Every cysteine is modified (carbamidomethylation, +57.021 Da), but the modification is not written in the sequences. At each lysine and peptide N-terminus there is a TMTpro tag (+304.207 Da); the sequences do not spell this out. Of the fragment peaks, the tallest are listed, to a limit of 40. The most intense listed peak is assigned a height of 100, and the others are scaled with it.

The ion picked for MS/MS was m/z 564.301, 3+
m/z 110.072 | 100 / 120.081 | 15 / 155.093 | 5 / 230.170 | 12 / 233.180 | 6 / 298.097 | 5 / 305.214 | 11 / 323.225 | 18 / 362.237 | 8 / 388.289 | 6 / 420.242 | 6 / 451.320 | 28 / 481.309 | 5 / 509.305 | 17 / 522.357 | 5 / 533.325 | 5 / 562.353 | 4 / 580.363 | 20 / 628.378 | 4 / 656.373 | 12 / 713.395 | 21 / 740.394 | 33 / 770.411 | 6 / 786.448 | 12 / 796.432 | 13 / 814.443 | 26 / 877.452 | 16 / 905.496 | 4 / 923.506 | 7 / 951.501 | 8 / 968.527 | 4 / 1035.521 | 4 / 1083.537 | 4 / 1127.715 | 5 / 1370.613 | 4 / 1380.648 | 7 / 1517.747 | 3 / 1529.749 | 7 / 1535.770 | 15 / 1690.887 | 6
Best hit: GFFGTHCEK - 99%
Mods: only the fixed ones
Elemental formula: C64[13C]14H117N15[15N]4O20S
Calculated monoisotopic mass: 1689.8794 Da
Bond coverage: 8 of 8
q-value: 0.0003
Measured neutral mass: 1689.881 Da
Residues whose order the peaks leave open: none
Ions assigned:
- 110.072: immonium H
- 120.081: immonium F
- 298.097: HC internal
- 305.214: tag ion
- 362.237: b1+
- 451.320: y1+
- 481.309: a2+
- 509.305: b2+
- 562.353: y2-H2O+
- 580.363: y2+
- 628.378: a3+
- 656.373: b3+
- 713.395: b4+
- 740.394: y3+
- 786.448: a5+
- 796.432: b5-H2O+
- 814.443: b5+
- 877.452: y4+
- 923.506: a6+
- 951.501: b6+
- 1035.521: y6+
- 1690.887: precursor+

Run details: Source organism: Python bivittatus. Experimental condition: material: heart ventricle tissue; mixed: pooled feeding timepoints (TMT multiplex). Proteins were digested with trypsin. Acquired on Q Exactive HF-X. Fragment peaks have been charge-reduced to 1+ wherever their charge could be determined.